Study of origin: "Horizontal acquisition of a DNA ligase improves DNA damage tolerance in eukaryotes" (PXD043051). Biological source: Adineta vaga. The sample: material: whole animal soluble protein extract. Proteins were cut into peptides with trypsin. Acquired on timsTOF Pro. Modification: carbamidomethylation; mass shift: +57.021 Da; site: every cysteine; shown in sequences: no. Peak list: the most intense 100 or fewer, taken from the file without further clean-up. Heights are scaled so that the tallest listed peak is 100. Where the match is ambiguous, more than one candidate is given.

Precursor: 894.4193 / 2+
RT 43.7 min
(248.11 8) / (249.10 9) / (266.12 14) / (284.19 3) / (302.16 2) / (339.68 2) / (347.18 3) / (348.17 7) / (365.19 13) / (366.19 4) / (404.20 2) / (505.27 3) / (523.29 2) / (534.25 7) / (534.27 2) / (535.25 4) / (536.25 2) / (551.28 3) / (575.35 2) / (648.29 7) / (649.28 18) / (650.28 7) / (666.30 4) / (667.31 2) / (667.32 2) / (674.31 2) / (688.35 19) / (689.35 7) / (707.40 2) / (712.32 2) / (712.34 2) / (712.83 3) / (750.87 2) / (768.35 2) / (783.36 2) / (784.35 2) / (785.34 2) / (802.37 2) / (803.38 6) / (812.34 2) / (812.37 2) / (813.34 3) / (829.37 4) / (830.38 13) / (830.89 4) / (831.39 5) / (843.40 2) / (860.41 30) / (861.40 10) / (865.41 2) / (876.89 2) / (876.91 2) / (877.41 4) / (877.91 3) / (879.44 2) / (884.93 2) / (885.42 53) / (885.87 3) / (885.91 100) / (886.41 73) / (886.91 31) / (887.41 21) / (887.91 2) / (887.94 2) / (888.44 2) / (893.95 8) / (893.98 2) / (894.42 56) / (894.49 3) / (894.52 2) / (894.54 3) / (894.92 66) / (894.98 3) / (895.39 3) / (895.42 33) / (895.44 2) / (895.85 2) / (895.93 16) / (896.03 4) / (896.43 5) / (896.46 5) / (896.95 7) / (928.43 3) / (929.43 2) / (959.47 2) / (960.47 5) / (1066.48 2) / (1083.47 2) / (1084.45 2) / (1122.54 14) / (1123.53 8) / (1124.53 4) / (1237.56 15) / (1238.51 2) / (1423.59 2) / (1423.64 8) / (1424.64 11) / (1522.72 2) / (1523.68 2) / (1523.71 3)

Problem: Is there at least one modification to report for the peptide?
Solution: No.

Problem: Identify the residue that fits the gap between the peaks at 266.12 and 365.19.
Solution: Peak-to-peak difference 99.07; matches valine (V), residue mass 99.07.

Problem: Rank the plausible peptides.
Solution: QHVWDYVGDNYVHR - 99%

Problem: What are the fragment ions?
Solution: 885.91 prec-NH3++, 886.41 prec-NH3++ iso1, 894.42 prec++, 885.42 prec-H2O++, 886.91 prec-NH3++ iso2, 860.41 y7+, 887.41 prec-NH3++ iso3, 688.35 y5+, 649.28 b5-NH3+, 1237.56 y10+, 266.12 b2+, 1122.54 y9+, 830.38 y13++, 365.19 b3+, 1424.64 y11+ iso1, 249.10 b2-NH3+, 248.11 b2-H2O+, 1423.64 y11+, 1123.53 y9+ iso1, 650.28 b5-NH3+ iso1, 648.29 b5-H2O+, 348.17 b3-NH3+, 689.35 y5+ iso1, 534.25 b4-NH3+, 803.38 y6+, 666.30 b5+, 829.37 b6+, 366.19 b3+ iso1, 1124.53 y9+ iso2, 535.25 b4-NH3+ iso1, 551.28 b4+, 928.43 b7+, 347.18 b3-H2O+, 1523.71 y12+ iso1, 929.43 b7+ iso1, 1083.47 b9-NH3+, 667.31 b5+ iso1, 812.34 b6-NH3+, 712.32 y11++, 1522.72 y12+, 536.25 b4-NH3+ iso2, 959.47 y8+

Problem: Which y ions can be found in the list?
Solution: y5, y6, y7, y8, y9, y10, y11, y12 and y13.

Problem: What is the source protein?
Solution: BRCA1-associated protein (EDS130_LOCUS4186, A0A813RUT4, Adineta ricciae), residues 486 to 499 (other genes whose proteins hold it: 12).

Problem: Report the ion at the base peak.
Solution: The ion observed at m/z 885.91 is prec-NH3++. It represents the whole peptide after loss of ammonia.

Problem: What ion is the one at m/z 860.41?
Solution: m/z: 860.41 | Ion: y7+ | Description: the last 7 residues (GDNYVHR), charge 1+